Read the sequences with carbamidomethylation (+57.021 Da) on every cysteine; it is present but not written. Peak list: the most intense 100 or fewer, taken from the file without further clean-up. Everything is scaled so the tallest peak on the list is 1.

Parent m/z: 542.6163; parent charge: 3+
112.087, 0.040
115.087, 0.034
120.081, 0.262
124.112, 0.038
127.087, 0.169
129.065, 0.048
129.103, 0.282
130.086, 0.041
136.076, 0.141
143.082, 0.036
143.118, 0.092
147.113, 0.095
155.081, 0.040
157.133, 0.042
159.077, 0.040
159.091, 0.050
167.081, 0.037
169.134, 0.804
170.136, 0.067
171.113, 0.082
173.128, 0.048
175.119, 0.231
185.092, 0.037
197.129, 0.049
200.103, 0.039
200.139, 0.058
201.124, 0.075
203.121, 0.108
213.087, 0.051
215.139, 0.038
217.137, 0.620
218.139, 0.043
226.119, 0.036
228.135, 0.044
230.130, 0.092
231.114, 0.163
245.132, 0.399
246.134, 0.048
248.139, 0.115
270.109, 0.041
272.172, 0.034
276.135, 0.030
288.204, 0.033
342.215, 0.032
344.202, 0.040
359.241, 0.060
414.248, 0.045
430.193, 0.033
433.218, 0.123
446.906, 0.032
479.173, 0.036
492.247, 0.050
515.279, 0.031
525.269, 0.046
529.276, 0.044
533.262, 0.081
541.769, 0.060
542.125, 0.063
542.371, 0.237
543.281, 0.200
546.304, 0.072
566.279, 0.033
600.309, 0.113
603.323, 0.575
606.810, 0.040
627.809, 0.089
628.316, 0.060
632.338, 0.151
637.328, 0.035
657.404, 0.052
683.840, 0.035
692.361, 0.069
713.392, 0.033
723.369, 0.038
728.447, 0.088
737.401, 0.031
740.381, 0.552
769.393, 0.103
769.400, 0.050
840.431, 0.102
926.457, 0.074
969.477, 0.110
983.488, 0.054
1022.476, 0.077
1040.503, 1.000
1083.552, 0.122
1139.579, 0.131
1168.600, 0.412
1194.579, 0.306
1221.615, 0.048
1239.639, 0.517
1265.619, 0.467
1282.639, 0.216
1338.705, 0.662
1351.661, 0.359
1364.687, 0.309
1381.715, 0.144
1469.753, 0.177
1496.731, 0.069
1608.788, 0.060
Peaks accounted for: y1 +R at 175.119, y4 +GNS at 433.218, y5 +L at 546.304, y6 +G at 603.323, y7 +H at 740.381, y8 +W at 926.457, y9 +G at 983.488, y9++ at 492.247, y10 +G at 1040.503, y12 +AK[Carbamyl] at 1282.639, y13 +V at 1381.715, b2 +LM at 245.132, b3 +V at 344.202, b13 at 1364.687, y5-NH3 at 529.276, y11-NH3 at 1194.579, y12-NH3 at 1265.619, a2 at 217.137, VA-CO internal at 143.118, VA internal at 171.113, GLG internal at 228.135, VAK[Carbamyl] internal at 342.215, immonium R-NH3 at 112.087, immonium W at 159.091, a2 M+1 at 218.139, b2 M+1 at 246.134
Interpretation: LMVAK[Carbamyl]GGWHGLGNSR 85%; else another sequence or form 15%
Mods: carbamylation on K5 | Elemental formula: C70H112N24O19S | Share of listed intensity explained: 42% | Backbone bonds with an ion: 11 of 14 | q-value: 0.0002 | Observed mass: 1624.827 Da

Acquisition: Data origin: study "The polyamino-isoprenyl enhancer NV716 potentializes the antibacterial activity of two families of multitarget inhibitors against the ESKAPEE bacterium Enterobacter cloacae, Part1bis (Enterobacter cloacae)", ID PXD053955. The analysed material came from Enterobacter cloacae. Conditions of this sample: strain: ATCC 23355; material: cell lysate; extract: streptavidin enrichment of click-labelled proteins. The digesting enzyme was trypsin. Acquired on Q Exactive Plus. These are deconvoluted peaks, so an ion of higher charge, the precursor included, can appear at its 1+ m/z.